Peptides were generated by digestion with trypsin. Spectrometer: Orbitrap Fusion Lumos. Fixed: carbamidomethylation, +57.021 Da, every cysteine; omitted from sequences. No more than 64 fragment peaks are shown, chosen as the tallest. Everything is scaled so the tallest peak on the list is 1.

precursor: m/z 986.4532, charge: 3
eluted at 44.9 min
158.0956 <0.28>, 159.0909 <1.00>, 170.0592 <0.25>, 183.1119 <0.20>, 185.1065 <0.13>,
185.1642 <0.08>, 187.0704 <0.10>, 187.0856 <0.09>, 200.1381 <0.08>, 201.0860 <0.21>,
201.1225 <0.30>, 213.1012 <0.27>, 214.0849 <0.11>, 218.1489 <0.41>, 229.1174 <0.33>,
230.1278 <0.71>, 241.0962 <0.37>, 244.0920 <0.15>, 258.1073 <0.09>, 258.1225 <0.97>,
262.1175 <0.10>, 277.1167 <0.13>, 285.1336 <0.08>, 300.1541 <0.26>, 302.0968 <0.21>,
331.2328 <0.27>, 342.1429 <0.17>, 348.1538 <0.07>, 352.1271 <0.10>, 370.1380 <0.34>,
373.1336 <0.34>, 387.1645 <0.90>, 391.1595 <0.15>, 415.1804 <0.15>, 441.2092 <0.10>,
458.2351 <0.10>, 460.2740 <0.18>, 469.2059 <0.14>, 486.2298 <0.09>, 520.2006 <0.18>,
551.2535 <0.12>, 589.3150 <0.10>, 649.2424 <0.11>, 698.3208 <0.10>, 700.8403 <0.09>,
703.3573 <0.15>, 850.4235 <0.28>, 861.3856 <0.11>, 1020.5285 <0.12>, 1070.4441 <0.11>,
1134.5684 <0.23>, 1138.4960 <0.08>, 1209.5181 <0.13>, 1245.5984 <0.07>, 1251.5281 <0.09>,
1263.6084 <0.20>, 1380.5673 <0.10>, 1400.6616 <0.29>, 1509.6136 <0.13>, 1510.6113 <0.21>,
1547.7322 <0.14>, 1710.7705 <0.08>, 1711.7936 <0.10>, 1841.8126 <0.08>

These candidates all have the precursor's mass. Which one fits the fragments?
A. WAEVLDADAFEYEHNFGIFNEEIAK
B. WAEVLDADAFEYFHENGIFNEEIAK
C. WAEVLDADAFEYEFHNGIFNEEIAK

B, namely WAEVLDADAFEYFHENGIFNEEIAK. How many b and y ions match? 11 for A, 15 for B and 12 for C.

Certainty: 99%
Labelled peaks: imm. W at 159.0909, int. DA at 187.0704, y2-H2O at 200.1381, int. AE at 201.0860, y2-NH3 at 201.1225, y2 at 218.1489, int. EV at 229.1174, a2 at 230.1278, int. EN at 244.0920, int. ADA at 258.1073, b2 at 258.1225, int. FN at 262.1175, int. FE at 277.1167, int. FH at 285.1336, int. AEV at 300.1541, int. DAD at 302.0968, y3 at 331.2328, int. AFE at 348.1538, int. NEE at 373.1336, b3 at 387.1645, int. FNE at 391.1595, int. LDAD at 415.1804, a4 at 458.2351, y4 at 460.2740, b4 at 486.2298, int. FNEE at 520.2006, y5 at 589.3150, y12++ at 700.8403, y6 at 703.3573, y7 at 850.4235, y9 at 1020.5285, y10 at 1134.5684, y11-H2O at 1245.5984, y11 at 1263.6084, y12 at 1400.6616, y13 at 1547.7322